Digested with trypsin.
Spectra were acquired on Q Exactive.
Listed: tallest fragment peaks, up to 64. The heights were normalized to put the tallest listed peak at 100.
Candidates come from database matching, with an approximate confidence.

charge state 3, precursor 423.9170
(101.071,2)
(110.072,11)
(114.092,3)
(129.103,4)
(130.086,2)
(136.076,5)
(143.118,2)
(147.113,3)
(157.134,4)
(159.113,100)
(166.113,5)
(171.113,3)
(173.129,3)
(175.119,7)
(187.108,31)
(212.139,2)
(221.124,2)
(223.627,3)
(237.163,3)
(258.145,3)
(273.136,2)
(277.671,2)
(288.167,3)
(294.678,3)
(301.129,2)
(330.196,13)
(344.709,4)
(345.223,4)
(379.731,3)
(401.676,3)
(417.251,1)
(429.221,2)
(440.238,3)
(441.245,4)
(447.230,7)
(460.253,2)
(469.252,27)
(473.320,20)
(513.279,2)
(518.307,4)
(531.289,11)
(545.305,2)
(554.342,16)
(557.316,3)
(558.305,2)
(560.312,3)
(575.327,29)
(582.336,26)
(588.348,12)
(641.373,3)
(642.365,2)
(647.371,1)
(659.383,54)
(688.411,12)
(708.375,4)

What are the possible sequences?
{"RGPTGIIGTNRK": "99%"}

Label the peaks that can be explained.
147.113 = y1; 518.307 = y4; 575.327 = y5; 288.167 = y5 2+; 688.411 = y6; 344.709 = y6 2+; 469.252 = b5; 582.336 = b6; 129.103 = y1-H2O; 130.086 = y1-NH3; 558.305 = y5-NH3; 554.342 = a6; 429.221 = internal-GTNR
Probable co-eluting peptide: SVADGLRK, charge 2, m/z 423.24; its peaks: 187.108 = b2; 258.145 = b3; 473.320 = y4; 588.348 = y5; 659.383 = y6